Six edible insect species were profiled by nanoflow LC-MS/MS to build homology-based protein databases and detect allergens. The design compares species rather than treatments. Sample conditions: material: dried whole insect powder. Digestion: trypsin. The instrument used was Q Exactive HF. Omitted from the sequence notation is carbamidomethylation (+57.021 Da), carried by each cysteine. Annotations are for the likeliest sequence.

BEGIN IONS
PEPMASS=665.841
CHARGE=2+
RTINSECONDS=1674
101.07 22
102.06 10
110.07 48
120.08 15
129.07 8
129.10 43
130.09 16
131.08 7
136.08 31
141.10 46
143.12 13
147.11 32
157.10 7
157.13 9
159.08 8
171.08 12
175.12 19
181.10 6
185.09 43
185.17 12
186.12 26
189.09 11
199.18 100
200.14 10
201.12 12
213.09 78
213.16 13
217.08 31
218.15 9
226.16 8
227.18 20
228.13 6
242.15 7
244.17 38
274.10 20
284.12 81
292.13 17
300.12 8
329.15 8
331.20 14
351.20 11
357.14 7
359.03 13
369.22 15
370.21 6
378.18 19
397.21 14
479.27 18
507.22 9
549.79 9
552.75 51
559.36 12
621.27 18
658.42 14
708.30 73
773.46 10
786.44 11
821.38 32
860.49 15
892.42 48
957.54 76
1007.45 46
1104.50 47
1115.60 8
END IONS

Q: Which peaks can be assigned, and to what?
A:
102.06 E immonium
129.10 y1-H2O
130.09 y1-NH3
147.11 y1
199.18 a2
200.14 y2-H2O
201.12 y2-NH3
218.15 y2
227.18 b2
284.12 internal PDA
378.18 y3
397.21 internal IPDA
507.22 y4
552.75 y10++
621.27 y5
708.30 y6
821.38 y7
892.42 y8
1007.45 y9
1104.50 y10

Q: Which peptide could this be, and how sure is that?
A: LIPDALSNECAK
Probability correct: 99%
Lower-ranked matches: none

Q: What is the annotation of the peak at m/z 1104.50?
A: Ion y10 is the peak at m/z 1104.50: the last 10 residues (PDALSNECAK), charge 1+.

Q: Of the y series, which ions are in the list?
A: y1, y2, y3, y4, y5, y6, y7, y8, y9 and y10.

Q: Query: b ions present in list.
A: b2.

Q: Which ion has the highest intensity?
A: The ion at m/z 199.18 is a2, corresponding to the first 2 residues (LI), charge 1+, minus CO.